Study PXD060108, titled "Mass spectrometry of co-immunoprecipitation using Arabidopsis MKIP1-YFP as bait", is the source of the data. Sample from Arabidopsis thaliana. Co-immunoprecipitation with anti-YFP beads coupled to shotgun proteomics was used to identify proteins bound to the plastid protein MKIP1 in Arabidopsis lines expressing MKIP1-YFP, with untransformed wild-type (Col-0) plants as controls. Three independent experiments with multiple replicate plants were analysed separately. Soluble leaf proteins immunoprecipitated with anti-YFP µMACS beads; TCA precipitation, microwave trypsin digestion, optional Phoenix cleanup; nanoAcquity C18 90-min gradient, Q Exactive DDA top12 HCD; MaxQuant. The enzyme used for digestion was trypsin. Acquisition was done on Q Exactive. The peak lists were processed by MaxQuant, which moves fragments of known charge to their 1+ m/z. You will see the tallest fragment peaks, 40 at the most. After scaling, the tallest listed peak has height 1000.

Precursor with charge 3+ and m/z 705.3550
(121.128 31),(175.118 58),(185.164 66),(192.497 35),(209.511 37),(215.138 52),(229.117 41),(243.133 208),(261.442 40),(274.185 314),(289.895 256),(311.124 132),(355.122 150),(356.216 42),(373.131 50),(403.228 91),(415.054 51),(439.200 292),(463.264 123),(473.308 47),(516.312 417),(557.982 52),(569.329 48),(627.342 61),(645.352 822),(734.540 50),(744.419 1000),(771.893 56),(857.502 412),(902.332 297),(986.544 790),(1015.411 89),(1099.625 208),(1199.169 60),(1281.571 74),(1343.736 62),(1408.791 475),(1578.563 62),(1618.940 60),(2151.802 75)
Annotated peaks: 175.118: y1; 215.138: internal EL-28; 229.117: internal VE; 243.133: internal EL; 274.185: y2; 355.122: b3-18; 356.216: internal ELL; 373.131: b3; 403.228: y3; 516.312: y4; 627.342: y5-18; 645.352: y5; 744.419: y6; 857.502: y7; 902.332: b8; 986.544: y8; 1015.411: b9; 1099.625: y9
Peptide: EDQVDDAELLELVELEVR
Assignment confidence: 99%
Competing matches: -
Molecular formula: C90H148N22O36; Monoisotopic mass: 2113.0427 Da; Share of listed intensity explained: 70%; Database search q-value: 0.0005; Neutral mass: 2113.043 Da